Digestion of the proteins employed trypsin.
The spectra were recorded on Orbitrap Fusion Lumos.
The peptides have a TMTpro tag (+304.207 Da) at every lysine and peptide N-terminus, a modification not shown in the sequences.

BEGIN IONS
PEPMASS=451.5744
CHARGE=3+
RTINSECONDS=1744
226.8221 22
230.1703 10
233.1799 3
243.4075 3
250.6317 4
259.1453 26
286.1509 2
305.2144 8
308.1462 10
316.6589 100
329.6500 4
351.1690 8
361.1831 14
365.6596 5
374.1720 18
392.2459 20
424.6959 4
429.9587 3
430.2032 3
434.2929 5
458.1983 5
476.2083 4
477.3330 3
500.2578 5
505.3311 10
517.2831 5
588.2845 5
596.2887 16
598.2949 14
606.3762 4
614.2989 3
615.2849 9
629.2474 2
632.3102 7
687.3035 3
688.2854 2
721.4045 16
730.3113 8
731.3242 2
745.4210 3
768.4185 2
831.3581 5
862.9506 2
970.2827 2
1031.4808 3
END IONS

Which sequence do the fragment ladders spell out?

A precursor at m/z 451.5744 with charge 3+ means a neutral mass of 1351.701 Da.

y ions: C-terminus first, starting mass water plus a proton (19.018):
y(n) 361.1831: +342.1653 = possibly R + W
y(n) 517.2831: +156.1000 = R
y(n) 632.3102: +115.0271 = D
Difference between MH+ and the last y ion: 720.40 = an unassigned stretch

The b series is read from the N-terminus and starts from a proton (1.007):
b1 392.2459: +391.2386 = S with the terminal +304.21
b2 505.3311: +113.0852 = L/I
b3 606.3762: +101.0451 = T
b4 721.4045: +115.0283 = a gap consistent with D

Sequence with mass gaps: SLT[115.0283]DR[342.1653]. I and L are not distinguished.

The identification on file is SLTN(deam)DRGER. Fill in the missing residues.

115.0283 Da is N(deam), whose residues add up to 115.027.
342.1653 Da is GER, whose residues add up to 342.165.
Whole peptide: calculated 1351.702 Da, measured 1351.701.

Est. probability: 0.99
What each peak is: y3 361.1831 | y4 517.2831 | y4++ 259.1453 | y5 632.3102 | y5++ 316.6589 | y6++ 374.1720 | y7++ 424.6959 | b1 392.2459 | b2 505.3311 | b3 606.3762 | b4 721.4045 | y2-H2O 286.1509 | y4-NH3 500.2578 | y4-NH3++ 250.6317 | y5-H2O 614.2989 | y5-NH3 615.2849 | y5-NH3++ 308.1462 | y6-NH3 730.3113 | y6-NH3++ 365.6596 | y7-NH3 831.3581 | a2 477.3330 | int. DRGE 458.1983 | whole tag 305.2144